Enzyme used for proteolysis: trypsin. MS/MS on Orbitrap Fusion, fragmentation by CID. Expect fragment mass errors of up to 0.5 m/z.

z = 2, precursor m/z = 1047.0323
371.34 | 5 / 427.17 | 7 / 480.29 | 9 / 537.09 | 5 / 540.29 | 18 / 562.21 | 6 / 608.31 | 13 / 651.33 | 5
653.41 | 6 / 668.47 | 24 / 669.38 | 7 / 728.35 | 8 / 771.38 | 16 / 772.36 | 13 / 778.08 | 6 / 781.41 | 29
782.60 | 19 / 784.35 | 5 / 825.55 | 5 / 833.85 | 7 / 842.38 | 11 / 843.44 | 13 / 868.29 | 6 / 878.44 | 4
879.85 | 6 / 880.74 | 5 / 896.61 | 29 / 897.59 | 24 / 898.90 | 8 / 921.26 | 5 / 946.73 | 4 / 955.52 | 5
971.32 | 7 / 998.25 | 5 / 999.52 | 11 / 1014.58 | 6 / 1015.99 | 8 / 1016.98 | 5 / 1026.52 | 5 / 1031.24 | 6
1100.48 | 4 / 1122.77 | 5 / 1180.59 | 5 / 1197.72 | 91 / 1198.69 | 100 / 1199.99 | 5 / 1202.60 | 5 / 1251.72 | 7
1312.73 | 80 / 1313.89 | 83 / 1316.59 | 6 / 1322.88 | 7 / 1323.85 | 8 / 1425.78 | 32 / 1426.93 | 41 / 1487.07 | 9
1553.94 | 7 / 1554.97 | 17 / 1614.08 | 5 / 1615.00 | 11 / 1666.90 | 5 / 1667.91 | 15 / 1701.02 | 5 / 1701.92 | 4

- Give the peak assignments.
  y4 480.29, y5 +Q 608.31, y6 +Y 771.38, y7 +A 842.38, y8 +E 971.32, y9 +E 1100.48, y10 +P 1197.72, y11 +D 1312.73, y12 +L 1425.78, y13 +Q 1553.94, y14 +L 1666.90, y14^2 833.85, y15^2 +E 898.90, b4 427.17, b5 +L 540.29, b6 +Q 668.47, b7 +L 781.41, b8 +D 896.61, b10 +PE 1122.77, b11 +E 1251.72, b12 +A 1322.88, b15 +YQS 1701.02, y10-NH3 1180.59, b6-NH3 651.33, b8-H2O 878.44, b6 13C 669.38, b7 13C 782.60, y11 13C 1313.89, b15 13C 1701.92

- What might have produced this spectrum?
  ALLELQLDPEEAYQSFAR (0.99)

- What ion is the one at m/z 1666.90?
  m/z 1666.90 = y14; the last 14 residues (LQLDPEEAYQSFAR), charge 1+.

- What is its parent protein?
  Elongation factor 2 (PAPYR_8680, A0ABQ8UCI6), residues 224 to 241 (not unique: other genes encoding it, 1).

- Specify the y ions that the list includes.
  y4, y5, y6, y7, y8, y9, y10, y11, y12, y13, y14 and y15.